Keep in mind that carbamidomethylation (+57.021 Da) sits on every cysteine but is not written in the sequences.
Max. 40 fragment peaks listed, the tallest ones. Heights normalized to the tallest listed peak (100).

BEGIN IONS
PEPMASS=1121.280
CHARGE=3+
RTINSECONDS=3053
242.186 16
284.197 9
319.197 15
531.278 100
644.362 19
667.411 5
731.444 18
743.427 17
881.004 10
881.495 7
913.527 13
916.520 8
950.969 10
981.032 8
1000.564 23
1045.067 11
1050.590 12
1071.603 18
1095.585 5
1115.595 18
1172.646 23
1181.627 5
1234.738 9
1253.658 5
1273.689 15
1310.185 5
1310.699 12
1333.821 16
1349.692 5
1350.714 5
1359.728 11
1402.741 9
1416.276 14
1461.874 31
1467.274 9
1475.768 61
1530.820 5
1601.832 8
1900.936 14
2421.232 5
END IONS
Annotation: 319.197 -> y3 +TAK | 531.278 -> y5 +PD | 644.362 -> y6 +I | 743.427 -> y7 +V | 913.527 -> y9 +GI | 1000.564 -> y10 +S | 1071.603 -> y11 +A | 1172.646 -> y12 +T | 1273.689 -> y13 +T | 1530.820 -> y15 +EQ | 1601.832 -> y16 +A | 1900.936 -> y19 +PSD | 950.969 -> y19^2 | 1475.768 -> y28^2 | 284.197 -> b3 +VAI | 1234.738 -> b11 | 1333.821 -> b12 +V | 667.411 -> b12^2 | 1461.874 -> b13 +Q | 731.444 -> b13^2 | 881.004 -> b16^2 +PSD | 916.520 -> b17^2 +A | 981.032 -> b18^2 +E | 1045.067 -> b19^2 +Q | 1095.585 -> b20^2 +T | 1181.627 -> b22^2 +TA | 1253.658 -> b24^2 +SG | 1310.185 -> b25^2 +I | 1359.728 -> b26^2 +V | 1416.276 -> b27^2 +I | 1467.274 -> y28-NH3^2 | 1350.714 -> b26-H2O^2 | 1115.595 -> prec-NH3^3 | 242.186 -> int. IK
Peptide matches:
1. VAIKPLEDRIVVQPSDAEQTTASGIVIPDTAK	0.99
PTMs: none | Elemental formula: C147H249N39O50 | Calculated mass: 3360.8141 Da | Intensity explained: 92% | Bonds covered: 18 of 31 | Protein match: Co-chaperonin GroES (groS, Q0RRM0) | Residues: 7-38 | Taxon: Frankia alni | Residues the ladder does not order: V1-I3, P5-V11, P14-D16, P28-D29, T30-K32

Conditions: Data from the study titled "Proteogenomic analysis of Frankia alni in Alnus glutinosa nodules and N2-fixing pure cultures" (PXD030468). This one is from Frankia alni. Experimental condition: strain: ACN14a. Proteins were proteolysed with trypsin. Acquisition instrument: Q Exactive HF.